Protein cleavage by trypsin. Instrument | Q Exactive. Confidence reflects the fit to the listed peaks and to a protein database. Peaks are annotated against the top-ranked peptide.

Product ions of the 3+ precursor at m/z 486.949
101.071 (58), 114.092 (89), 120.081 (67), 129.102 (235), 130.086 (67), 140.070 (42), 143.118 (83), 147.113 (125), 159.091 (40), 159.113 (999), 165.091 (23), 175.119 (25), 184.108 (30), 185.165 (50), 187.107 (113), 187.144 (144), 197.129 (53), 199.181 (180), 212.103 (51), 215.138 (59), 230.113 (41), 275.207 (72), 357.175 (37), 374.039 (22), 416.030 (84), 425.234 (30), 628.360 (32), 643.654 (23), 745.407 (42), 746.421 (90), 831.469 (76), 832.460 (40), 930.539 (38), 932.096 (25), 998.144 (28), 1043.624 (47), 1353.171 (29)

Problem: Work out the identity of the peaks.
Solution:
y1+	147.113
y2+	275.207
y6+	831.469
y7+	930.539
y8+	1043.624
b2+	187.107
b6+	628.360
y1-H2O+	129.102
y1-NH3+	130.086
a2+	159.113
internal TL-CO	187.144
internal TL-H2O	197.129
internal QT-H2O	212.103
internal TL	215.138
internal QT	230.113
internal VEQ	357.175
imm(Q)	101.071
imm(W)	159.091

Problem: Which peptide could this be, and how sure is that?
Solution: SVQTLVEQWLKK
Posterior probability: 0.99

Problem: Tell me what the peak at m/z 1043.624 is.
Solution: For m/z 1043.624, the assignment is y8+: the last 8 residues (LVEQWLKK), charge 1+.